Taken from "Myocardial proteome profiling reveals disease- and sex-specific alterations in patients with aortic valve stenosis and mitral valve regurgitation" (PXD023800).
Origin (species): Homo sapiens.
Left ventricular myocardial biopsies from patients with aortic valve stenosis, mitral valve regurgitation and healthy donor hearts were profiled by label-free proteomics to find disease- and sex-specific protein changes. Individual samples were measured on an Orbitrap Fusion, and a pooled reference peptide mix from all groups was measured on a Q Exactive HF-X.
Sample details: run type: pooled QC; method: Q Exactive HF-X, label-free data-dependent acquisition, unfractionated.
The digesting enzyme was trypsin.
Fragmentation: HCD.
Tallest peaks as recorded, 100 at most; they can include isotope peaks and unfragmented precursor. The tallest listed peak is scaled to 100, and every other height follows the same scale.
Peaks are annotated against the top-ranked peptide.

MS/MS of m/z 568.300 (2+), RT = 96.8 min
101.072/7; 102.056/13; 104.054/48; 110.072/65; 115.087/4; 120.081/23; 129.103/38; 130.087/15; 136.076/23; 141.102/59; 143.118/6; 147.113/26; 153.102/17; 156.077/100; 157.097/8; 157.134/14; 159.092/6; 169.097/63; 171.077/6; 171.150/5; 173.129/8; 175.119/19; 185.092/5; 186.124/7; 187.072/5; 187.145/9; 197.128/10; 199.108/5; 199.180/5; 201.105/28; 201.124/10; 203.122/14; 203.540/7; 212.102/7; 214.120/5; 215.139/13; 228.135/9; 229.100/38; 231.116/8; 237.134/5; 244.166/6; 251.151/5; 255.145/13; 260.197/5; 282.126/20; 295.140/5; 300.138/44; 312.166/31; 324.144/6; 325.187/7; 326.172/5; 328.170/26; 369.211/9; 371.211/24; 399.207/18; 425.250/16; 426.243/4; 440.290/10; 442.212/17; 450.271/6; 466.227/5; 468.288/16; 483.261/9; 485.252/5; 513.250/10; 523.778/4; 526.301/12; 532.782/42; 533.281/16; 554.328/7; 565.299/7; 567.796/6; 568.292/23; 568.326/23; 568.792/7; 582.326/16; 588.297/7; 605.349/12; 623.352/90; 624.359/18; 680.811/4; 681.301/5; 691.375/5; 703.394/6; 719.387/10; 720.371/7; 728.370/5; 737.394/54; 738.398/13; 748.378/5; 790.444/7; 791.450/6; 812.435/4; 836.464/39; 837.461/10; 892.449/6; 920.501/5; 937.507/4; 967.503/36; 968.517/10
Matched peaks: 156.077 (y1 +H), 255.145 (y2 +V), 312.166 (y3 +G), 425.250 (y4 +L), 526.301 (y5 +T), 623.352 (y6 +P), 737.394 (y7 +N), 836.464 (y8 +V), 967.503 (y9 +M), 532.782 (y10++ +P), 169.097 (b2 +AP), 300.138 (b3 +M), 399.207 (b4 +V), 513.250 (b5 +N), 237.134 (y2-H2O), 719.387 (y7-H2O), 720.371 (y7-NH3), 523.778 (y10-H2O++), 282.126 (b3-H2O), 141.102 (a2), 371.211 (a4), 485.252 (a5), 129.103 (internal GV-CO), 157.097 (internal GV), 186.124 (internal VN-CO), 187.145 (internal TL-CO), 197.128 (internal TL-H2O), 199.108 (internal PT), 201.105 (internal PM-CO), 203.122 (internal MV-CO), 212.102 (internal NP), 214.120 (internal VN), 215.139 (internal TL), 229.100 (internal PM), 231.116 (internal MV), 328.170 (internal PMV), 369.211 (internal PTLG), 442.212 (internal PMVN), 104.054 (immonium M), 110.072 (immonium H), 533.281 (y10++ isotope), 624.359 (y6 isotope), 738.398 (y7 isotope), 837.461 (y8 isotope)
Leading candidate: APMVNPTLGVH
Estimated confidence: 99%
Molecular formula: C50H82N14O14S
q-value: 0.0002
Protein's organism: Homo sapiens
Neutral mass: 1134.585 Da
Specificity: one end was not made by the enzyme